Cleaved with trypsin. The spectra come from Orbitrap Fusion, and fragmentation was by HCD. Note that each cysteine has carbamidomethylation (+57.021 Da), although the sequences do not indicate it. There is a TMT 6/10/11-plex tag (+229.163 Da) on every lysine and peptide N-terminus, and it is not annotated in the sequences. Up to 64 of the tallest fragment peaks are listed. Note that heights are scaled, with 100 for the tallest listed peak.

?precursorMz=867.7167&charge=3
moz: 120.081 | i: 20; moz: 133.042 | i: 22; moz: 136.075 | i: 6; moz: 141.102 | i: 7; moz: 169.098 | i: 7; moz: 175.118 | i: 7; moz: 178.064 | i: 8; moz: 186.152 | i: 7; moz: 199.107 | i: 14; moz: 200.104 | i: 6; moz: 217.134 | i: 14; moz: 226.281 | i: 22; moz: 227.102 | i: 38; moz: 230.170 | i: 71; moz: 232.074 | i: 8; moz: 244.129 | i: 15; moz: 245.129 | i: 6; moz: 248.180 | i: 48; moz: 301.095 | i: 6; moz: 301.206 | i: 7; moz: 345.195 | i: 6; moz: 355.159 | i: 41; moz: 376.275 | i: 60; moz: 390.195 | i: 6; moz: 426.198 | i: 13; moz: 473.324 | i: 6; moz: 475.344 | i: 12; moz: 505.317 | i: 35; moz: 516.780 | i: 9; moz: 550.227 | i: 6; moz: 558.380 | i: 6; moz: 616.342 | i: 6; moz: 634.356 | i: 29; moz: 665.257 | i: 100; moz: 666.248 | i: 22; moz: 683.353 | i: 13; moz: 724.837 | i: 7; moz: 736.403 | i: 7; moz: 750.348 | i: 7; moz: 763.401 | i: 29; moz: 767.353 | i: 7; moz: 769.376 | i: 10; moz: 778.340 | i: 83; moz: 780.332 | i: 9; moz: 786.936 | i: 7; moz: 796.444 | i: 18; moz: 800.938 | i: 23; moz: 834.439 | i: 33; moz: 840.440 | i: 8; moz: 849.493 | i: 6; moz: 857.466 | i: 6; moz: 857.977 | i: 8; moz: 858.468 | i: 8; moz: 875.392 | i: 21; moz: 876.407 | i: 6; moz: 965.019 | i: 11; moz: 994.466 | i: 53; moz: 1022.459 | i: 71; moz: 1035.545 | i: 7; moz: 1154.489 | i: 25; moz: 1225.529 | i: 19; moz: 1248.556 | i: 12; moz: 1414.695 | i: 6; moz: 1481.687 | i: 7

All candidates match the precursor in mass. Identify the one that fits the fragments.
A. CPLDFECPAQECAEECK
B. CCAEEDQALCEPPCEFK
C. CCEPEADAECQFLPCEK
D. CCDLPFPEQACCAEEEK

Final answer: D, CCDLPFPEQACCAEEEK.

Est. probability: 0.99
Annotation:
665.257 b_3
778.340 b_4
1022.459 b_6
230.170 whole tag
376.275 y_1
994.466 y_6
355.159 int. PEQ
227.102 int. PE
505.317 y_2
834.439 y_5
763.401 y_4
634.356 y_3
1154.489 y_7
133.042 Imm-C(cam)
875.392 b_5
120.081 Imm-F
1225.529 y_8
199.107 int. PE-28
217.134 int. PF-28
426.198 int. PEQA
1248.556 b_8
232.074 int. AC
750.348 a_4
390.195 b_1
550.227 b_2
200.104 int. QA
245.129 int. PF
616.342 y_3-18